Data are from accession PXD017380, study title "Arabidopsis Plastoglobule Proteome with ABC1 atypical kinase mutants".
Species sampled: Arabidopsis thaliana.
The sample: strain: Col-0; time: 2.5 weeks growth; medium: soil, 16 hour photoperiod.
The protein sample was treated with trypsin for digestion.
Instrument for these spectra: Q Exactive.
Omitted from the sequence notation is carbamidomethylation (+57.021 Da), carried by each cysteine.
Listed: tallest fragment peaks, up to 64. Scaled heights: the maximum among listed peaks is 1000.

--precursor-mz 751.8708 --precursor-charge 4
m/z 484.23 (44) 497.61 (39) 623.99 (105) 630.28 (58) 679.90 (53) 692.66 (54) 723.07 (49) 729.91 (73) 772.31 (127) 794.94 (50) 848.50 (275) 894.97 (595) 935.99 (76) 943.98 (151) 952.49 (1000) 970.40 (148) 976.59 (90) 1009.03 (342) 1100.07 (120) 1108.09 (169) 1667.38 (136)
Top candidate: GTGTANQCPTIDGGSETFSFKPGKYAGKK (0.90)
Mods: only the fixed ones | Elemental formula: C130H202N36O44S | Theoretical neutral mass: 3003.4396 Da | Cleavages seen: 8 of 28 | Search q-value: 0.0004
Matched peaks: 848.50 y8 | 976.59 y9 | 729.91 y13^2 | 894.97 y17^2 | 952.49 y18^2 | 1009.03 y19^2 | 1108.09 y21^2 | 630.28 b7 | 943.98 y18-17^2 | 772.31 b8-18 | 970.40 b10-18